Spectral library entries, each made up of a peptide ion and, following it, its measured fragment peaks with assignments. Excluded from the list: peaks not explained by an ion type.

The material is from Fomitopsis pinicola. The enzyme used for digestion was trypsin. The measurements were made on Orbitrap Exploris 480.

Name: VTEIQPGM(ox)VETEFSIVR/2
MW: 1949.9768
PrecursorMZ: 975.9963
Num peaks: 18
175.118 7 y1
183.113 17 b2-H2O
201.123 13 b2
231.098 15 TE internal
242.148 10 IQ internal
312.154 62 b3-H2O
330.167 45 b3
344.182 19 TEI internal
415.256 18 a4
443.251 10 b4
690.844 15 y12++
851.447 8 y7
980.507 17 y8
1079.569 26 y9
1316.679 100 y12-CH4SO
1380.686 98 y12
1444.745 9 y13-CH4SO
1491.692 10 y13-NH3
Confidence in the match: 99%